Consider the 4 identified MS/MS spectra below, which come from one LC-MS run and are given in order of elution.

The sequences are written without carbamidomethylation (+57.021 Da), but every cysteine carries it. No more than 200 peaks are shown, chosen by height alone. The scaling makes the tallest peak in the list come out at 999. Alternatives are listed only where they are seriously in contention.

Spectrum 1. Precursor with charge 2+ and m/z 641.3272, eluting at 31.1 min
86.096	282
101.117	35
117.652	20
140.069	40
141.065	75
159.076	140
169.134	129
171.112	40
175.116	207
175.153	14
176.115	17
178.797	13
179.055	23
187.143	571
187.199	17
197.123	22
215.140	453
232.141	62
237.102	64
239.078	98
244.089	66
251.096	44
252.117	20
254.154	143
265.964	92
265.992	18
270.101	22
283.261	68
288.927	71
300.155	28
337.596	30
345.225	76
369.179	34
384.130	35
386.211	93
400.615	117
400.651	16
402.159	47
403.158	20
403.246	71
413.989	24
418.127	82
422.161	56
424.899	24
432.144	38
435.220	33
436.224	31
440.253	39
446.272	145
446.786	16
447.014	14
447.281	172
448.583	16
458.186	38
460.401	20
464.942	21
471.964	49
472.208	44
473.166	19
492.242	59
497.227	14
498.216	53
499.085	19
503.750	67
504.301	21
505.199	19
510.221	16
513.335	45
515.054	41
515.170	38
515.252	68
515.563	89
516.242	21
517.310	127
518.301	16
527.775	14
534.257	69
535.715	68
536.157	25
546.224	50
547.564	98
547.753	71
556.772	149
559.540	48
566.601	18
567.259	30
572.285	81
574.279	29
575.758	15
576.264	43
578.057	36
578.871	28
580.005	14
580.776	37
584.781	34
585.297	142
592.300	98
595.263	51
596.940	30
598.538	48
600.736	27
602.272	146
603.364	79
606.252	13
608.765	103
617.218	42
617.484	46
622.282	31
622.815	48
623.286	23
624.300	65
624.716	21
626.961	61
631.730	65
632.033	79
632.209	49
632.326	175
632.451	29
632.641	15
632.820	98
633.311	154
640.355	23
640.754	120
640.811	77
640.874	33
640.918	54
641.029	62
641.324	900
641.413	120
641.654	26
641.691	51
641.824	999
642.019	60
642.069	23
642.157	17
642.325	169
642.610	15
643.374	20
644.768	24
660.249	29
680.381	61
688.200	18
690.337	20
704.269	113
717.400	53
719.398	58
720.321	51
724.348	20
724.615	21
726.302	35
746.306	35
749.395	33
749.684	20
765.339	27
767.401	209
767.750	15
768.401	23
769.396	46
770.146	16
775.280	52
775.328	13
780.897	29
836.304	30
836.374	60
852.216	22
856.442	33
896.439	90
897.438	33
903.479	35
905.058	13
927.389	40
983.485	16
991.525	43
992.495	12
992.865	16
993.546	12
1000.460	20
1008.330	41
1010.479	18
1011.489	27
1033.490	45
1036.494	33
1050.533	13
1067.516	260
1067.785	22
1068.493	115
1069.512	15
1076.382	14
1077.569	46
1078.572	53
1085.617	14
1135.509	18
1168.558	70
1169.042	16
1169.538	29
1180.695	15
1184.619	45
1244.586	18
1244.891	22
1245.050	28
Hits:
- LTGNESYATVAR, 0.99
Molecular formula: C54H88N16O20 | Intensity explained: 38% | Precursor neutral mass: 1280.640 Da
Matched peaks:
86.096 imm L/I
141.065 TG-H2O internal
159.076 TG internal
171.112 VA internal
175.116 y1
187.143 a2
215.140 b2
254.154 b3-H2O
345.225 y3
369.179 b4-NH3
386.211 b4
402.159 TGNE internal
435.220 YATV internal
446.272 y4
497.227 b5-H2O
498.216 b5-NH3
515.252 b5
517.310 y5
534.257 y10^2+
574.279 a6
576.264 y11-NH3^2+
584.781 y11^2+
602.272 b6
632.326 parent-H2O^2+
641.324 parent^2+
680.381 y6
749.395 y7-H2O
765.339 b7
767.401 y7
768.401 y7 isotope
836.374 b8
896.439 y8
897.438 y8 isotope
992.495 y9-H2O
1010.479 y9
1036.494 b10
1067.516 y10
1168.558 y11

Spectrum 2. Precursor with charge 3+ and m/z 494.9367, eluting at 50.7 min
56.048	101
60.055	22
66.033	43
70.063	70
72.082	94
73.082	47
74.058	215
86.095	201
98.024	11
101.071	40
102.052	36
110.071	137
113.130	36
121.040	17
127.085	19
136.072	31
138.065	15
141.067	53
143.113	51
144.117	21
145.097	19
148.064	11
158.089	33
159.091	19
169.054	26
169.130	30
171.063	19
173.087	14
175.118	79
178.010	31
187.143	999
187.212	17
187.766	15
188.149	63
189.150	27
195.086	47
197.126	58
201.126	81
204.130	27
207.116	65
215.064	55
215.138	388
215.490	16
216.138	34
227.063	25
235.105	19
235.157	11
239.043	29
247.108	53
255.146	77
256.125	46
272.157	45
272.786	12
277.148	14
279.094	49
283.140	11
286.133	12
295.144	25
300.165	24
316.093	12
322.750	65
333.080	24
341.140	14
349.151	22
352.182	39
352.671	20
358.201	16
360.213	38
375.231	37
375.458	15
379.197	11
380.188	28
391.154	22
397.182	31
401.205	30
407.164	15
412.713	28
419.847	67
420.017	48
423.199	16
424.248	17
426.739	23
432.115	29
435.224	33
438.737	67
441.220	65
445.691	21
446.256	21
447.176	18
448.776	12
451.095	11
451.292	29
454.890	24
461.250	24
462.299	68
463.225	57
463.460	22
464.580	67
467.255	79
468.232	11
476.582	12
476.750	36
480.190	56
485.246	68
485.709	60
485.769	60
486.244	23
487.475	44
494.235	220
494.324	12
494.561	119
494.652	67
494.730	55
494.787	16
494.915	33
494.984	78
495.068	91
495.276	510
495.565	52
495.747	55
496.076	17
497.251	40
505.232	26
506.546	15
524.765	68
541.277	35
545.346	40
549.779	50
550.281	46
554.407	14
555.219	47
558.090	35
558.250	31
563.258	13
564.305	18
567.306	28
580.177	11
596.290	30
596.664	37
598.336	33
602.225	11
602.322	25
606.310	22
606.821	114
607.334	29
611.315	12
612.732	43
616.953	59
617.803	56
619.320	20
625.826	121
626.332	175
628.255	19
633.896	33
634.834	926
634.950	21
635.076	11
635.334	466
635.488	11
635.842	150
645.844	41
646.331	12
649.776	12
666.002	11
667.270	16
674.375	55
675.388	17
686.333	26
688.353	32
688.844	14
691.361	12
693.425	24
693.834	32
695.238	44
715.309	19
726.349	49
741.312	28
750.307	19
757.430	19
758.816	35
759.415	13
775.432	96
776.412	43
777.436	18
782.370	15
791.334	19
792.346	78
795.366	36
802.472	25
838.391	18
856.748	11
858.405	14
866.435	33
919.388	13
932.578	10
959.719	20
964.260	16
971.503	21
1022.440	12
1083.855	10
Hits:
- TLGLEGHTEAVLSR, 0.99
Molecular formula: C63H107N19O22 | Intensity explained: 43% | Precursor neutral mass: 1481.788 Da
Matched peaks:
72.082 imm V
74.058 a1
86.095 imm L/I
110.071 imm H
158.089 y1-NH3
175.118 y1
187.143 a2
188.149 a2 isotope
195.086 GH internal
197.126 b2-H2O
215.138 b2
272.157 b3
358.201 y3-NH3
375.231 y3
401.205 TEAV internal
461.250 y13^3+
476.750 y9-NH3^2+
541.277 y10-NH3^2+
545.346 y5
549.779 y10^2+
550.281 y10^2+ isotope
602.322 b12-H2O^2+
606.310 y11^2+
611.315 b12^2+
625.826 y12-H2O^2+
626.332 y12-NH3^2+
634.834 y12^2+
635.334 y12^2+ isotope
645.844 b13-H2O^2+
674.375 y6
691.361 y13^2+
757.430 y7-H2O
775.432 y7

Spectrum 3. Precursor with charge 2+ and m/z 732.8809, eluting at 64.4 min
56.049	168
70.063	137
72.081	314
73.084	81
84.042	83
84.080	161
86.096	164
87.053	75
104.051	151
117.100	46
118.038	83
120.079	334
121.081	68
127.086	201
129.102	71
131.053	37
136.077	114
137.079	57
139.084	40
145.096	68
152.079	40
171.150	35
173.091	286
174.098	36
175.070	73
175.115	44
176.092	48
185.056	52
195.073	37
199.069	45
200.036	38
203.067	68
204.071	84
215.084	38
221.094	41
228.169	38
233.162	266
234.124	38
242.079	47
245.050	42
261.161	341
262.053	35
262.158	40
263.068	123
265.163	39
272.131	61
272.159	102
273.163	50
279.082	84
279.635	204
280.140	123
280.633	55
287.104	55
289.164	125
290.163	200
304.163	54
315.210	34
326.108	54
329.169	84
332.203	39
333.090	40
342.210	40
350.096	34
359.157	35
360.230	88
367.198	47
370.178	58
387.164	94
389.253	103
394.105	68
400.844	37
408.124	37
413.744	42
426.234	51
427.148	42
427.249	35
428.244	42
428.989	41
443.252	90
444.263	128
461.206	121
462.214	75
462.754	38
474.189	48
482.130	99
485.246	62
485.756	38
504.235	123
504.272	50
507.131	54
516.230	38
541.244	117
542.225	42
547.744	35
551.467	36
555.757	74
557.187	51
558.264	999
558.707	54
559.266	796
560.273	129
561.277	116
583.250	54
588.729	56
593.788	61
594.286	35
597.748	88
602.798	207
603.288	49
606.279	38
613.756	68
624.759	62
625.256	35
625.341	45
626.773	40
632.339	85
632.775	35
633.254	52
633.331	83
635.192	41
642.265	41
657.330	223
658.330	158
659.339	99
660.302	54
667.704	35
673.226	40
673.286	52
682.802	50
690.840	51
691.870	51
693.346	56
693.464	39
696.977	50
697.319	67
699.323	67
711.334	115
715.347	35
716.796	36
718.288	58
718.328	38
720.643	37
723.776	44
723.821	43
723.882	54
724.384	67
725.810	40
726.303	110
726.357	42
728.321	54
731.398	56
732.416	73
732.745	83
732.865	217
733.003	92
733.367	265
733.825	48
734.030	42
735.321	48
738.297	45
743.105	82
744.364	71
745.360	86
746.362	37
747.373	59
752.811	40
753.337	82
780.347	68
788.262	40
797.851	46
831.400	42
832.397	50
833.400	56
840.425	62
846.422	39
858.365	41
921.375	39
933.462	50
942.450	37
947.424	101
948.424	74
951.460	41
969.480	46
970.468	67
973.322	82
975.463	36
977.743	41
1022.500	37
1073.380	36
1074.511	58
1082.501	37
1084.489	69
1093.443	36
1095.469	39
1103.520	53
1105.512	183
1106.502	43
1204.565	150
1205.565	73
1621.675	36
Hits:
- FLVGDSDVAGDITR, 0.90
Molecular formula: C63H101N17O23 | Intensity explained: 17% | Precursor neutral mass: 1463.747 Da
Matched peaks:
72.081 imm V
86.096 imm L/I
120.079 imm F
121.081 imm F isotope
233.162 a2
261.161 b2
359.157 VGDS internal
360.230 b3
389.253 y3
504.272 y4
516.230 y10-NH3^2+
593.788 y12-H2O^2+
594.286 y12-H2O^2+ isotope
602.798 y12^2+
632.339 y6
833.400 b8
846.422 y8
933.462 y9
1105.512 y11
1204.565 y12
1205.565 y12 isotope

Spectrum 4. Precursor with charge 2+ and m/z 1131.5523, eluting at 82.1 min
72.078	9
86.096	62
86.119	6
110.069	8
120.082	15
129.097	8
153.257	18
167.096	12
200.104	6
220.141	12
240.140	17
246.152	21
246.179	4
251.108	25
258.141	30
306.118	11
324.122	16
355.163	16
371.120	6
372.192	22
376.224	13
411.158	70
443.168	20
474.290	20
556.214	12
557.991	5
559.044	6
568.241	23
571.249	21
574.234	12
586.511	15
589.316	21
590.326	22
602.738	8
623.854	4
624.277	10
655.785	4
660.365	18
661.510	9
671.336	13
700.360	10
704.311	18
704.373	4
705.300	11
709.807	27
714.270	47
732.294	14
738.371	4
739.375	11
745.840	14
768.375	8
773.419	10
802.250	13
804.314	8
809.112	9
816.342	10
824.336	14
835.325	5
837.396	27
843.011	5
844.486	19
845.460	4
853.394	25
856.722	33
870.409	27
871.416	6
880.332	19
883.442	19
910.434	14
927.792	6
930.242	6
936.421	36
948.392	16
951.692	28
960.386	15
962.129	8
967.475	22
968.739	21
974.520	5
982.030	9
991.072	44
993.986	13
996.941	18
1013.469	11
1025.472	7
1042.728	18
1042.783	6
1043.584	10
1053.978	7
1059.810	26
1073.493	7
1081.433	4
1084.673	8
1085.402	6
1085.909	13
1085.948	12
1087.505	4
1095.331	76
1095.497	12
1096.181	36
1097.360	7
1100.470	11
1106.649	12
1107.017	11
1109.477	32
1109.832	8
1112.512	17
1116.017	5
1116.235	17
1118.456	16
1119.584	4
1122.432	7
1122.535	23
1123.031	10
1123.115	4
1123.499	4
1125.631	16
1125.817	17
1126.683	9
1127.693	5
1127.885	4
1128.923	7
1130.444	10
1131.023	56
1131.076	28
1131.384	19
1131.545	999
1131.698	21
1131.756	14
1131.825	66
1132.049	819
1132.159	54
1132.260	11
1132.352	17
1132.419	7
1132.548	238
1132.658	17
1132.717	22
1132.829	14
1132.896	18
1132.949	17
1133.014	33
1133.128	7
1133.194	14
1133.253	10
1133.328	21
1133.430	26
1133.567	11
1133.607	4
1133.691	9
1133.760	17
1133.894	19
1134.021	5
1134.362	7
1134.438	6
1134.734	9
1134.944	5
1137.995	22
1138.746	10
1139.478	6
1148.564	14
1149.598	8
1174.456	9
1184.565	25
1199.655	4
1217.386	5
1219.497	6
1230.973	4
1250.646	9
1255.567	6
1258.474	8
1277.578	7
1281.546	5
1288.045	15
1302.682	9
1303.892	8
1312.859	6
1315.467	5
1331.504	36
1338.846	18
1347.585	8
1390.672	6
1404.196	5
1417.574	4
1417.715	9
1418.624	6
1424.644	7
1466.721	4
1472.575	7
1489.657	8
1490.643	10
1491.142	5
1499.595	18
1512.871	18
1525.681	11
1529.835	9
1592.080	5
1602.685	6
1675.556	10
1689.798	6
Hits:
- HGESYSALDSATQAAIADVVEK, 0.99
Molecular formula: C96H152N26O37 | Intensity explained: 32% | Precursor neutral mass: 2261.090 Da
Matched peaks:
72.078 imm V
86.096 imm L/I
110.069 imm H
167.096 a2
258.141 y2-H2O
306.118 b3-H2O
411.158 b4
474.290 y4
556.214 b5-H2O
574.234 b5
589.316 y5
660.365 y6
700.360 y14-H2O^2+
709.807 b14^2+
714.270 b7-H2O
732.294 b7
837.396 b17^2+
844.486 y8
960.386 b9
993.986 b20^2+
1043.584 y10
1100.470 b11-H2O
1118.456 b11
1122.535 parent-H2O^2+
1123.031 parent-H2O^2+ isotope
1131.545 parent^2+
1219.497 b12
1302.682 y13
1347.585 b13
1417.715 y14
1418.624 b14
1489.657 b15

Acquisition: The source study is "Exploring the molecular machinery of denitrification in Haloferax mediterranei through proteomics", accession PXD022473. The origin of the sample is Haloferax mediterranei ATCC 33500. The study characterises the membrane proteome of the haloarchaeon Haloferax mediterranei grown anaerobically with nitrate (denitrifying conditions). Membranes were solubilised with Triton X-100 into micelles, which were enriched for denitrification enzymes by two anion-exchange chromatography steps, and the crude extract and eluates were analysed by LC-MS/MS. Experimental condition: strain: R-4 (ATCC 33500); material: membrane fraction (detergent micelles); genotype: wild type; treatment: anaerobic with 50 mM nitrate (denitrifying); time: 6 days anaerobic incubation; medium: 20% salt water with 0.5% yeast extract; extract: Triton X-100 solubilised membrane proteins; method: reversed-phase peptide LC, positive ESI QTOF, Auto MS/MS. Proteins were subjected to digestion with trypsin. Fragment ions were generated by CID.